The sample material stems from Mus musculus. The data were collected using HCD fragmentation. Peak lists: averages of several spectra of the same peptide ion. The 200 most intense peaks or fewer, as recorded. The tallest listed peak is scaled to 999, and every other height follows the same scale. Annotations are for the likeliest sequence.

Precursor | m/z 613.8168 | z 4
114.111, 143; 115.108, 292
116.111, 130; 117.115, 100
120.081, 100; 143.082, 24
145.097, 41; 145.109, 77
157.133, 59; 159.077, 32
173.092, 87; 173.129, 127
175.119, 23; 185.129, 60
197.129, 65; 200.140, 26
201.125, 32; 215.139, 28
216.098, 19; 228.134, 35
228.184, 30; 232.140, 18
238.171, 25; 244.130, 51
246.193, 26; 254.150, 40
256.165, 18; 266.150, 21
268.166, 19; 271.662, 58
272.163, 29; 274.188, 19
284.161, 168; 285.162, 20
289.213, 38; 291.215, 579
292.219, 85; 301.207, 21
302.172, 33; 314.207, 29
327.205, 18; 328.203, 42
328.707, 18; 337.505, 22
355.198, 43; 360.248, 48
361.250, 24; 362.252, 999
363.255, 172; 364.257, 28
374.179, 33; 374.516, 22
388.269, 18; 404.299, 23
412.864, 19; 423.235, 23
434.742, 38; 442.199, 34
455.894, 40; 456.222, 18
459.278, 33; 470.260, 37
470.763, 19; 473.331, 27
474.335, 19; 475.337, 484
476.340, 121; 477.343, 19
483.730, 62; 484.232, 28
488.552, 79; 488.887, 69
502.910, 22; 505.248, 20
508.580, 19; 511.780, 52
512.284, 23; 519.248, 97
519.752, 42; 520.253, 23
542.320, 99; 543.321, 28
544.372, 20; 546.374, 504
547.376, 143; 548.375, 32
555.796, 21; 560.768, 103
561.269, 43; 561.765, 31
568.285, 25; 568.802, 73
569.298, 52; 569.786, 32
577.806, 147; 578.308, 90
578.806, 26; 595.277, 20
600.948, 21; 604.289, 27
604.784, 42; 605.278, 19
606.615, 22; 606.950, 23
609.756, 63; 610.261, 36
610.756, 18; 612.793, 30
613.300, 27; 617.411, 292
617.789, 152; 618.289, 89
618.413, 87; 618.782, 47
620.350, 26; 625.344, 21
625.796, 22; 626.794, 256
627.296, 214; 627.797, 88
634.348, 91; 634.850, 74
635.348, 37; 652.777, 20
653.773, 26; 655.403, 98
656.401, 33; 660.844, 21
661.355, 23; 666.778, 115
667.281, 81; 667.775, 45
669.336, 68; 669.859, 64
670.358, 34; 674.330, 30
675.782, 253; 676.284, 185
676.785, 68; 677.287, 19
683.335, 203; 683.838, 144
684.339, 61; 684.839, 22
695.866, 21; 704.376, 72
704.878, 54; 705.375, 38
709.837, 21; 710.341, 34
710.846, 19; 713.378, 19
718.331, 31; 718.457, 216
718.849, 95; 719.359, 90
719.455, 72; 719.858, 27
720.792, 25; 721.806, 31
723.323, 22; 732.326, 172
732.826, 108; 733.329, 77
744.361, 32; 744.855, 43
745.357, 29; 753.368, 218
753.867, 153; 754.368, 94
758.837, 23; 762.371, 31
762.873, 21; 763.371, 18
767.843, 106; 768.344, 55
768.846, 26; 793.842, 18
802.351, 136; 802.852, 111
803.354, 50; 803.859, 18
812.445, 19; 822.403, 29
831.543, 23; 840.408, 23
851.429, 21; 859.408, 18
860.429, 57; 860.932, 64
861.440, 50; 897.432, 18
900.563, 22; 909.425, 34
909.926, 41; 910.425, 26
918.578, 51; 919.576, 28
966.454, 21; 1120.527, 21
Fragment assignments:
291.22,y1
362.25,y2
475.34,y3
238.17,y3++
546.37,y4
617.41,y5
718.46,y6
831.54,y7
918.58,y8
459.28,b3
840.41,b6
897.43,b7
675.78,b11++
732.33,b12++
767.84,b13++
274.19,y1-NH3
900.56,y8-H2O
542.32,b4-H3PO4
271.66,b4-H3PO4++
655.40,b5-H3PO4
328.20,b5-H3PO4++
822.40,b6-H2O
966.45,b8-H3PO4
483.73,b8-H3PO4++
519.25,b9-H3PO4++
609.76,b10-H2O++
626.79,b11-H3PO4++
666.78,b11-H2O++
683.34,b12-H3PO4++
723.32,b12-H2O++
718.85,b13-H3PO4++
758.84,b13-H2O++
762.37,b14-H3PO4++
802.35,b14-H2O++
909.43,b16-H2O++
360.25,a2
143.08,internal AA
145.10,internal AT-CO
157.13,internal LA-CO
159.08,internal SA
173.09,internal AT
173.13,internal IS-CO
185.13,internal LA
197.13,internal LT-H2O
200.14,internal NL-CO
201.13,internal IS
215.14,internal LT
216.10,internal TN
228.13,internal NL
244.13,internal TAA
254.15,internal LAS-H2O
256.17,internal AAL
272.16,internal LAS
284.16,internal SLT-H2O
302.17,internal SLT
327.21,internal AALA
145.11,whole tag
114.11,reporter
115.11,reporter
116.11,reporter
117.12,reporter
285.16,internal SLT-H2O 13C
292.22,y1 13C
328.71,b5-H3PO4++ 13C
361.25,a2 13C
363.26,y2 13C
364.26,y2 13C2
476.34,y3 13C
477.34,y3 13C2
484.23,b8-H3PO4++ 13C
519.75,b9-H3PO4++ 13C
520.25,b9-H3PO4++ 13C2
543.32,b4-H3PO4 13C
547.38,y4 13C
548.38,y4 13C2
610.26,b10-H2O++ 13C
610.76,b10-H2O++ 13C2
618.41,y5 13C
627.30,b11-H3PO4++ 13C
627.80,b11-H3PO4++ 13C2
656.40,b5-H3PO4 13C
667.28,b11-H2O++ 13C
667.78,b11-H2O++ 13C2
676.28,b11++ 13C
676.79,b11++ 13C2
677.29,b11++ 13C3
683.84,b12-H3PO4++ 13C
684.34,b12-H3PO4++ 13C2
684.84,b12-H3PO4++ 13C3
719.36,b13-H3PO4++ 13C
719.46,y6 13C
719.86,b13-H3PO4++ 13C2
732.83,b12++ 13C
733.33,b12++ 13C2
762.87,b14-H3PO4++ 13C
763.37,b14-H3PO4++ 13C2
768.34,b13++ 13C
768.85,b13++ 13C2
802.85,b14-H2O++ 13C
803.35,b14-H2O++ 13C2
803.86,b14-H2O++ 13C3
909.93,b16-H2O++ 13C
910.43,b16-H2O++ 13C2
919.58,y8 13C
Sequence: (itraq4)-RSAT(ph)ISGS(ph)ATNLASLTAALAK(itraq4) 40%; else (itraq4)-RSAT(ph)IS(ph)GSATNLASLTAALAK(itraq4) 25%; else (itraq4)-RS(ph)ATISGS(ph)ATNLASLTAALAK(itraq4) 20%; else (itraq4)-RS(ph)ATIS(ph)GSATNLASLTAALAK(itraq4) 10%
The peaks do not settle the modification site.